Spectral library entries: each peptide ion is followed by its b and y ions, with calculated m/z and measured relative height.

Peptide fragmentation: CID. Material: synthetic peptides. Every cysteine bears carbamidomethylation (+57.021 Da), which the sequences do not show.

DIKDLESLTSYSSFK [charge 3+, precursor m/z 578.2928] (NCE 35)
179.110 5 b3++
191.110 15 y3++
229.118 158 b2+
293.166 46 b5++
294.181 85 y2+
316.158 52 y5++
357.213 87 b3+
381.213 85 y3+
401.203 86 b7++
410.198 215 y7++
457.745 389 b8++
466.740 77 y8++
468.245 191 y4+
472.240 211 b4+
508.269 526 b9++
510.256 138 y9++
551.785 372 b10++
585.324 92 b5+
631.309 746 y5+
631.319 746 y11++
633.317 236 b11++
676.833 89 b12++
688.833 84 y12++
714.367 145 b6+
718.341 999 y6+
720.349 116 b13++
752.880 363 y13++
793.883 251 b14++
801.399 245 b7+
809.422 173 y14++
819.388 325 y7+
914.483 269 b8+
932.472 28 y8+
1015.531 18 b9+
1019.504 36 y9+
1102.563 29 b10+
1376.658 5 y12+

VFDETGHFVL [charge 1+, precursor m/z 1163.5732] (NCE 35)
362.171 2 b3+
378.239 2 y3+
491.214 3 b4+
515.298 43 y4+
572.319 37 y5+
592.261 2 b5+
649.283 9 b6+
673.367 45 y6+
786.342 379 b7+
802.409 33 y7+
917.436 37 y8+
933.410 856 b8+
1032.479 999 b9+
1064.505 11 y9+

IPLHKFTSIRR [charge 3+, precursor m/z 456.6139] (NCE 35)
166.114 1 y2++
175.119 13 y1+
211.144 20 b2+
222.656 2 y3++
231.147 1 b4++
266.172 3 y4++
295.195 1 b5++
316.696 5 y5++
324.228 4 b3+
331.220 2 y2+
390.230 36 y6++
419.253 999 b7++
444.304 13 y3+
461.287 1 b4+
519.311 1 b9++
522.807 146 y8++
531.336 3 y4+
579.349 152 y9++
589.382 5 b5+
597.361 22 b10++
627.875 192 y10++
632.384 4 y5+
736.450 1 b6+
779.452 2 y6+
837.498 1 b7+
907.547 1 y7+
924.530 1 b8+

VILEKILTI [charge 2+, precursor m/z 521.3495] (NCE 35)
213.160 292 b2+
233.150 116 y2+
326.244 58 b3+
346.234 18 y3+
348.736 1 b6++
405.278 1 b7++
415.273 146 y7++
455.286 77 b4+
455.802 77 b8++
459.318 14 y4+
471.815 28 y8++
583.381 18 b5+
587.413 73 y5+
696.465 38 b6+
716.455 175 y6+
809.549 192 b7+
829.539 999 y7+
910.597 106 b8+
942.623 13 y8+